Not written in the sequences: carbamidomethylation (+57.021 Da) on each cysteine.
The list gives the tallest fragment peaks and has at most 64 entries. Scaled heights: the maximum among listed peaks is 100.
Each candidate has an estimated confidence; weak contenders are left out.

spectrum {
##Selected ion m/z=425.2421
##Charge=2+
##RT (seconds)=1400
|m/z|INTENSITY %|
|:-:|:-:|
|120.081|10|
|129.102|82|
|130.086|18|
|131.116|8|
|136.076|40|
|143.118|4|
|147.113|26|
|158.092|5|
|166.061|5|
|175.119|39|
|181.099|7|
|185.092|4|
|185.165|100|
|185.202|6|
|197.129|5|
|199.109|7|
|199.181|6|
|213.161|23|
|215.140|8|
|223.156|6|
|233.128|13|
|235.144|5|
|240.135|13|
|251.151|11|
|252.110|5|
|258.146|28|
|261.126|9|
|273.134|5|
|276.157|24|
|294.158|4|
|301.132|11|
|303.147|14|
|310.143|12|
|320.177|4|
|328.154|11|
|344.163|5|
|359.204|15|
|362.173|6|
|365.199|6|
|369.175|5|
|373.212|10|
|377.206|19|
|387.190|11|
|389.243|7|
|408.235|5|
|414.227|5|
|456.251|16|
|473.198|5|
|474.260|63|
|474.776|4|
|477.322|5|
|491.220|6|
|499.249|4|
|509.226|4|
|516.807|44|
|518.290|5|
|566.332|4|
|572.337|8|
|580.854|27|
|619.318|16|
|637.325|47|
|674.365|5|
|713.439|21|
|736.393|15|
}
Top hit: IVYPTEK
Match probability: 0.99
Modifications: none
Calculated monoisotopic mass: 848.4644 Da
Precursor mass error: +6.2 ppm
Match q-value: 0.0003
Species: Mus musculus
Observed mass: 848.470 Da
Assigned peaks: y1 = 147.113 | y2 = 276.157 | y3 = 377.206 | y4 = 474.260 | y5 = 637.325 | y6 = 736.393 | b2 = 213.161 | y1-H2O = 129.102 | y1-NH3 = 130.086 | y2-H2O = 258.146 | y4-H2O = 456.251 | y5-H2O = 619.318 | a2 = 185.165 | PT-H2O internal = 181.099 | PT internal = 199.109 | YP-CO internal = 233.128 | YP internal = 261.126 | PTE-H2O internal = 310.143 | PTE internal = 328.154 | YPT-H2O internal = 344.163 | YPT internal = 362.173 | YPTE internal = 491.220 | immonium Y = 136.076

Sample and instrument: Taxonomy: Mus musculus. Sample conditions: strain: RAW 264.7; material: histones from macrophage cell nuclei; extract: acid extraction, chemical acetylation with 13C4,D6-acetic anhydride, tryptic digest; method: nano-LC-MS/MS, Orbitrap, DDA with inclusion list. The sample was digested using trypsin. Fragmentation = HCD.